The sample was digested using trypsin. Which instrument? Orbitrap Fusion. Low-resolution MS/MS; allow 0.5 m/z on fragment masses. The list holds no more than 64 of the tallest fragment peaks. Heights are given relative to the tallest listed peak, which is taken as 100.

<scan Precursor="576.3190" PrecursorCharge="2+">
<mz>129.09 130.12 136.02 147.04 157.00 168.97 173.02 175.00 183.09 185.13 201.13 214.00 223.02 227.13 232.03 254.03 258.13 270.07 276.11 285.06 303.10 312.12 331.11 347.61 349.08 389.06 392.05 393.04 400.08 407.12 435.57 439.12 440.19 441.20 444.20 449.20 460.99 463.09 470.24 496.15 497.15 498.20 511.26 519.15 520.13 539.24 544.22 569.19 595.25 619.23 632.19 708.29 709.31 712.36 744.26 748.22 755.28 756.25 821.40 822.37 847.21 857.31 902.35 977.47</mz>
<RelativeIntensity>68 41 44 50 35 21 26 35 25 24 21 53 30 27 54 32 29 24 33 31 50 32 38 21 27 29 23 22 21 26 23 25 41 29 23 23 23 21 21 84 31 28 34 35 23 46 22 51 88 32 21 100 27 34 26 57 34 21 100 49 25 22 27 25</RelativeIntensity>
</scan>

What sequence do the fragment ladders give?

Neutral mass 1150.623 Da (precursor m/z 576.3190, 2+).

y ions: C-terminus first, starting mass water plus a proton (19.018):
y2 276.11: +257.09 = possibly A + W, or C(+57.02) + P, or E + K/Q, or R + T (order not shown)
y3 439.12: +163.01 = Y
y4 496.15: +57.03 = G
y5 595.25: +99.10 = V
y6 708.29: +113.04 = L/I
y7 821.40: +113.11 = L/I
y? 977.47: +156.07 = possibly R, or G + V (order not shown)
Interval from the last y ion to the full peptide (MH+): 174.16 = possibly S + S

b series, N-terminal residue first, counted from a proton (1.007):
b2 175.00: +173.99 = possibly S + S
b3 232.03: +57.03 = G
b4 331.11: +99.08 = V
b5 444.20: +113.09 = L/I

What the steps support is {173.99}GVLLVGY{257.09}; they leave the rest open. L is written for L/I.

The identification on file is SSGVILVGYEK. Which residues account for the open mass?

- SS: calculated 174.064, observed 173.99
- EK: calculated 257.138, observed 257.09
The whole peptide comes to 1150.623 Da, against 1150.623 measured.

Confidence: very high, 99%
Assignments: 276.11 y2 +EK, 439.12 y3 +Y, 496.15 y4 +G, 595.25 y5 +V, 708.29 y6 +L, 821.40 y7 +I, 460.99 y8^2 +V, 977.47 y9 +G, 175.00 b2 +SS, 232.03 b3 +G, 331.11 b4 +V, 444.20 b5 +I, 129.09 y1-H2O, 258.13 y2-H2O, 157.00 b2-H2O, 214.00 b3-H2O, 539.24 b6-H2O, 303.10 a4, 147.04 y1 or a2, 136.02 immonium Y, 497.15 y4 iso1, 709.31 y6 iso1, 822.37 y7 iso1